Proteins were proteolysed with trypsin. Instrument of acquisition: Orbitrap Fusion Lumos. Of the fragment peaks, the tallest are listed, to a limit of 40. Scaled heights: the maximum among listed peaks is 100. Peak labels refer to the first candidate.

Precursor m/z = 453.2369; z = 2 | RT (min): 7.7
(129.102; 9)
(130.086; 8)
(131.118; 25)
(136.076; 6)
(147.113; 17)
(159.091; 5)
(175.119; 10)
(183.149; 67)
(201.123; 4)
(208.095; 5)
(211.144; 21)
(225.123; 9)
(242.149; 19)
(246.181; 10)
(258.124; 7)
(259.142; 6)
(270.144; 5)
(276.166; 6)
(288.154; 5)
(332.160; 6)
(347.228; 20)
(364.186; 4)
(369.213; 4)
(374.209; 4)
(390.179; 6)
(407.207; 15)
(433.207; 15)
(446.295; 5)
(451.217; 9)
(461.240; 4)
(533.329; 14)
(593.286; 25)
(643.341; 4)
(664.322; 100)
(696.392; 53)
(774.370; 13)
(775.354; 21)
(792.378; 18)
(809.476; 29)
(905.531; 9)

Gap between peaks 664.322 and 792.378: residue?
The spacing comes out at 128.056. That corresponds to glutamine (Q), residue mass 128.059.

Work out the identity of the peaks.
175.119 → y1 +R
276.166 → y2 +T
407.207 → y3 +M
593.286 → y4 +W
664.322 → y5 +A
792.378 → y6 +Q
242.149 → b2 +LQ
259.142 → y2-NH3
390.179 → y3-NH3
774.370 → y6-H2O
775.354 → y6-NH3
225.123 → b2-NH3
258.124 → internal AW
159.091 → W immonium

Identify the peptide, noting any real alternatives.
LQAWMTR
Probability: 99%

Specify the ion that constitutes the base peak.
At m/z 664.322 the ion is y5, which denotes the last 5 residues (AWMTR), charge 1+.

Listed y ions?
y1, y2, y3, y4, y5 and y6.